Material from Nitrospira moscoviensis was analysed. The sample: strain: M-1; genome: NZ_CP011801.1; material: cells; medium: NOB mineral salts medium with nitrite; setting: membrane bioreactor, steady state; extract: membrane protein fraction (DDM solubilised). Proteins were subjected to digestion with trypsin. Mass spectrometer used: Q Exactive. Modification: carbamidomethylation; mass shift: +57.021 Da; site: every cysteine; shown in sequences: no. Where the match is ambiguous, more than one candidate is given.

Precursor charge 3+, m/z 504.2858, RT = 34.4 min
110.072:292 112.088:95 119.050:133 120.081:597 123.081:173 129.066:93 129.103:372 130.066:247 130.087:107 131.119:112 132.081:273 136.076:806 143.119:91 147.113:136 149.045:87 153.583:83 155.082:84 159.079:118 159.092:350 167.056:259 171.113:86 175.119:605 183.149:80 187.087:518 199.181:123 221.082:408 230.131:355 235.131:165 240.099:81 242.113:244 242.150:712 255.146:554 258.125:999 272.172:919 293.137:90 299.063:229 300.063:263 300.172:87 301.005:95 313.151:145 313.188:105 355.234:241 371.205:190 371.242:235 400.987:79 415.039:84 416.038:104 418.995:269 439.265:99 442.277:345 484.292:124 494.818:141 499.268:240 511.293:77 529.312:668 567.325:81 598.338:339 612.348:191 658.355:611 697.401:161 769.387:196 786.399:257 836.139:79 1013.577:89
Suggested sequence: AWIQLLQESAVPR (0.99)
Elemental formula: C69H111N19O19; Error: +3.4 ppm; Intensity explained: 51%; Backbone bonds with an ion: 11 of 12; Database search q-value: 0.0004; Species: Nitrospira moscoviensis; Order not fixed by the main ion series: A1-W2
Ion assignments: 175.119 is y1, 272.172 is y2, 371.242 is y3, 442.277 is y4, 529.312 is y5, 658.355 is y6, 786.399 is y7, 258.125 is b2, 371.205 is b3, 499.268 is b4, 612.348 is b5, 255.146 is y2-NH3, 511.293 is y5-H2O, 769.387 is y7-NH3, 230.131 is a2, 143.119 is int(AV-CO), 159.079 is int(SA), 171.113 is int(AV), 242.150 is int(IQ), 300.172 is int(WI), 355.234 is int(IQL), 112.088 is R-NH3 immonium, 159.092 is W immonium